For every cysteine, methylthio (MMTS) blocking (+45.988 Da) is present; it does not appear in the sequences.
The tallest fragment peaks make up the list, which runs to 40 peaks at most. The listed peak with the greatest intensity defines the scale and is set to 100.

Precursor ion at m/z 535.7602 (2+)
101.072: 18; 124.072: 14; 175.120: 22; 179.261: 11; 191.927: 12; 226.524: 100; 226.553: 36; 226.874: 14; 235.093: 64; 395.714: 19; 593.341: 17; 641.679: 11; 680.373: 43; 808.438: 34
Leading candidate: CLQSGTLFR (prob. 99%)
Modifications: only the fixed ones; Chemical formula: C45H75N13O13S2; Explained intensity: 52%; Bonds covered: 4 of 8; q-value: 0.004; Observed mass: 1069.506 Da; Order taken from the database: C1-L2, G5-F8
Peak assignments: y1 +R at 175.120 | y5 at 593.341 | y6 +S at 680.373 | y7 +Q at 808.438 | y7-H2O++ at 395.714 | a2 at 235.093 | Imm-Q at 101.072

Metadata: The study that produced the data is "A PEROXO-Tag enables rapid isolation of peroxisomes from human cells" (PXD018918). Sample species: Homo sapiens. The study introduces a peroxisome-targeted 3XHA epitope tag (PEROXO-Tag) and an anti-HA immunoprecipitation workflow for rapid isolation of peroxisomes from HEK293T cells, characterised by proteomics. Sample details: strain: HEK293T; material: whole-cell lysate; extract: none (whole-cell digest); pool: Control-PEROXO and HA-PEROXO cells combined, high pH fractionated. Proteins were cut into peptides with trypsin. Spectrometer: Q Exactive HF-X.